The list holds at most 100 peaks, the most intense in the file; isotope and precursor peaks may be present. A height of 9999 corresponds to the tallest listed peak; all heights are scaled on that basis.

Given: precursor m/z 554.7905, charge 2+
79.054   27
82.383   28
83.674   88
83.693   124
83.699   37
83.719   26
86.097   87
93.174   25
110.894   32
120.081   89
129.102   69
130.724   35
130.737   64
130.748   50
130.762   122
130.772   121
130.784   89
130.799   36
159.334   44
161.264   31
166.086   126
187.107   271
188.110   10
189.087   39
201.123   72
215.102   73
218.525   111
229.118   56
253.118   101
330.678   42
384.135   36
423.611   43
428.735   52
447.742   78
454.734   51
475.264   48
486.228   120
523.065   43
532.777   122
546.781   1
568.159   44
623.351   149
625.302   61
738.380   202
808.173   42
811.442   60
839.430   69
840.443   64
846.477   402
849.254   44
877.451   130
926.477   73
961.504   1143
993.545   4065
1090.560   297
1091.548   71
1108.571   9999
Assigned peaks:
1108.571,parent
993.545,y8
187.107,a2
738.380,y6
623.351,y5
877.451,y7-NH3
166.086,y1
486.228,b4
253.118,y2
120.081,imm F
86.097,imm L/I
447.742,y7²⁺
215.102,b2
839.430,b7-NH3
625.302,b5-NH3
428.735,b7²⁺
188.110,a2 isotope
Top hit: DVRDRITSF
Confidence: 99%
Elemental formula: C47H77N15O16
Theoretical neutral mass: 1107.5673 Da
Matched intensity: 80%
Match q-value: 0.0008
Precursor neutral mass: 1107.566 Da
Order taken from the database: R5-T7

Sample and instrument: The sample was taken from Homo sapiens. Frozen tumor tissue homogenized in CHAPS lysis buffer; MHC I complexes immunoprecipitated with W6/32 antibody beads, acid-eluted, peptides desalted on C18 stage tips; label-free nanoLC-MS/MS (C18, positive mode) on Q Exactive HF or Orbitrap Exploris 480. The sample: material: lung tumor tissue; clinical group: non-small cell lung carcinoma; extract: MHC class I immunoprecipitation (W6/32), eluted peptides. Enzyme: none (no digestion step).